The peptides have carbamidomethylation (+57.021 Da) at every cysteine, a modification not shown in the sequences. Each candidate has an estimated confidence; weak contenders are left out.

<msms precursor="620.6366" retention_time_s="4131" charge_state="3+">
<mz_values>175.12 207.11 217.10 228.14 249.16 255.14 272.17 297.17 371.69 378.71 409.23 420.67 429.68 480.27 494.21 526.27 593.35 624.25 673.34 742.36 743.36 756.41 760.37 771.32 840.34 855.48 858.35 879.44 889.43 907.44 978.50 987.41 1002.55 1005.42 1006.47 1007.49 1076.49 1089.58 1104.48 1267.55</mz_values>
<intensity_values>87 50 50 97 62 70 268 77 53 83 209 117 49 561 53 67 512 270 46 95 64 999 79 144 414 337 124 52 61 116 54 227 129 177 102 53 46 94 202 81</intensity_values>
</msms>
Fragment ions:
- y1 +R, 175.12
- y2 +P, 272.17
- y3 +H, 409.23
- y4 +A, 480.27
- y5 +L, 593.35
- y6 +Y, 756.41
- y6^2, 378.71
- y7 +V, 855.48
- y8 +F, 1002.55
- y9 +S, 1089.58
- b2 +RA, 228.14
- b5 +S[Phospho]TQ, 624.25
- b6 +F, 771.32
- b7 +S, 858.35
- b7^2, 429.68
- b8 +F, 1005.42
- b9 +V, 1104.48
- b10 +Y, 1267.55
- y2-NH3, 255.14
- b5-H3PO4, 526.27
- b6-H3PO4, 673.34
- b7-H3PO4, 760.37
- b7-H2O, 840.34
- b7-H2O^2, 420.67
- b8-H3PO4, 907.44
- b8-H2O, 987.41
- b8-H2O^2, 494.21
- a9, 1076.49
Top hit: RAS[Phospho]TQFSFVYLAHPR
Estimated confidence: 75%
Lower-ranked matches: RAST[Phospho]QFSFVYLAHPR (25%)
Positional isomers that this scan does not fully resolve.
Protein: DmX-like protein 2 (Dmxl2, Q8BPN8); Location: 219-233; Measured neutral mass: 1858.888 Da

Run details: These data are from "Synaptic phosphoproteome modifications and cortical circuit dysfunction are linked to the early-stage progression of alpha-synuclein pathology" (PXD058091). organism=Mus musculus. Conditions of this sample: strain: C57; material: sensorimotor cortex homogenate; treatment: alpha-synuclein preformed fibrils; time: 3 months post-injection; extract: phosphopeptide enrichment (PolyMAC). Peptides were generated by digestion with trypsin. Spectra from Orbitrap Fusion Lumos, fragmentation method HCD.